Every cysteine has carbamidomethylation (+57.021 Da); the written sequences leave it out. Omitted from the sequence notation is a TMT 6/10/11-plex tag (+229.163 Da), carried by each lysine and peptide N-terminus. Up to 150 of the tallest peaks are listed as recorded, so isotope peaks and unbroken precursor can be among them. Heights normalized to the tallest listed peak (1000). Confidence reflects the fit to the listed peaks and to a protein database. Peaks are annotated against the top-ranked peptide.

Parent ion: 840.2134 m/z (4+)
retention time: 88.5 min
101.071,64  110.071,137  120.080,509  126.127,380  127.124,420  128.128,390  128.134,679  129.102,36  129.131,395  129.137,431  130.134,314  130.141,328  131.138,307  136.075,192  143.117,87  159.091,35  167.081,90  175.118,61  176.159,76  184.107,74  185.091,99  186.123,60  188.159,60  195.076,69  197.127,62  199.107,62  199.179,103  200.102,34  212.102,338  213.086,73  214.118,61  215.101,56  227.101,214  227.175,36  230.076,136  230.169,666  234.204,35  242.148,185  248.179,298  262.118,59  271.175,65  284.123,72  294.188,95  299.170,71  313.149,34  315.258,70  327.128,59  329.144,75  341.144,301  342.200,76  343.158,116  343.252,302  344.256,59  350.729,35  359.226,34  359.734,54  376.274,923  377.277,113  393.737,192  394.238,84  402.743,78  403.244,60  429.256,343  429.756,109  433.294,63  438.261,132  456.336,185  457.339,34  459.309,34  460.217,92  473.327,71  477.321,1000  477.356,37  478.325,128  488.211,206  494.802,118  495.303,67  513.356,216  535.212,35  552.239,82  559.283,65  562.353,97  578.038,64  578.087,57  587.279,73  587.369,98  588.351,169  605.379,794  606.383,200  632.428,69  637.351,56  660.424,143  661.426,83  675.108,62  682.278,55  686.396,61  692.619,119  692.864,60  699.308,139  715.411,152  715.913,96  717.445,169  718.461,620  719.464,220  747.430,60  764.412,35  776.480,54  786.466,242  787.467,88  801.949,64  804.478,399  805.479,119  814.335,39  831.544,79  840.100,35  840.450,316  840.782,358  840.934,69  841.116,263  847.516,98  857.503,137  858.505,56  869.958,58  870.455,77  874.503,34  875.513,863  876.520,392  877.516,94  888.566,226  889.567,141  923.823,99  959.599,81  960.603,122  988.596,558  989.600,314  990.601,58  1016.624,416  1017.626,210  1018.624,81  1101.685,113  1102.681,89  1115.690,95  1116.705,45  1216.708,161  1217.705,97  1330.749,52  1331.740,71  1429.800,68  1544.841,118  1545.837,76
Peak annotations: [(376.274, "y1"), (477.321, "y2"), (605.379, "y3"), (718.461, "y4"), (359.734, "y4(2+)"), (831.544, "y5"), (888.566, "y6"), (959.599, "y7"), (1016.624, "y8"), (1115.690, "y9"), (801.949, "y13(2+)"), (343.252, "b1"), (456.336, "b2"), (513.356, "b3"), (660.424, "b4"), (717.445, "b5"), (804.478, "b6"), (875.513, "b7"), (988.596, "b8"), (1101.685, "b9"), (1216.708, "b10"), (1330.749, "b11"), (1544.841, "b13"), (459.309, "y2-H2O"), (587.369, "y3-H2O"), (588.351, "y3-NH3"), (294.188, "y3-H2O(2+)"), (350.729, "y4-H2O(2+)"), (786.466, "b6-H2O"), (857.503, "b7-H2O"), (315.258, "a1"), (632.428, "a4"), (776.480, "a6"), (847.516, "a7"), (960.603, "a8"), (184.107, "internal PN-CO"), (185.091, "internal DP-CO"), (186.123, "internal NV-CO"), (199.107, "internal PE-CO"), (199.179, "internal LL-CO"), (212.102, "internal PN"), (213.086, "internal DP"), (214.118, "internal NV"), (215.101, "internal VD"), (227.101, "internal PE"), (227.175, "internal LL"), (230.076, "internal DN"), (242.148, "internal IQ"), (262.118, "internal NF"), (299.170, "internal GAGI"), (327.128, "internal DPN"), (329.144, "internal DNV"), (341.144, "internal NPE"), (342.200, "internal LLD"), (343.158, "internal LDN"), (488.211, "internal PENF"), (552.239, "internal PNPEN"), (587.279, "internal PENFV"), (699.308, "internal PNPENF"), (101.071, "immonium Q"), (120.080, "immonium F"), (230.169, "tag ion"), (126.127, "tag reporter"), (127.124, "tag reporter"), (128.128, "tag reporter"), (128.134, "tag reporter"), (129.131, "tag reporter"), (129.137, "tag reporter"), (130.134, "tag reporter"), (130.141, "tag reporter"), (131.138, "tag reporter"), (344.256, "b1 13C"), (377.277, "y1 13C"), (457.339, "b2 13C"), (478.325, "y2 13C"), (606.383, "y3 13C"), (661.426, "b4 13C"), (719.464, "y4 13C"), (787.467, "b6-H2O 13C"), (805.479, "b6 13C"), (858.505, "b7-H2O 13C"), (876.520, "b7 13C"), (877.516, "b7 13C2"), (889.567, "y6 13C"), (989.600, "b8 13C"), (990.601, "b8 13C2"), (1017.626, "y8 13C"), (1018.624, "y8 13C2"), (1102.681, "b9 13C"), (1217.705, "b10 13C"), (1545.837, "b13 13C")]
Suggested sequence: LLGFGSALLDNVDPNPENFVGAGIIQTK
How sure: secure, 99%
Modifications: only the fixed ones; Monoisotopic mass: 3356.8386 Da; Precursor error: -4.2 ppm; Bonds covered: 22 of 27; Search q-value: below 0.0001; Protein match: AP-2 complex subunit alpha-1 (Ap2a1, P17426); Precursor neutral mass: 3356.824 Da; Residues the ladder does not order: V12-D13, P14-N15, P16-F19

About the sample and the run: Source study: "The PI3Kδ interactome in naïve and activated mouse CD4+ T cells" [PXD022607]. The biological material was derived from Mus musculus. Sample details: material: CD4+ T cell blasts; extract: streptavidin affinity purification; mixed: p110δ-AviTag vs control pull-down, unstimulated vs TCR-stimulated. Enzyme used for proteolysis: trypsin. How were the spectra acquired? On Q Exactive Plus, using HCD.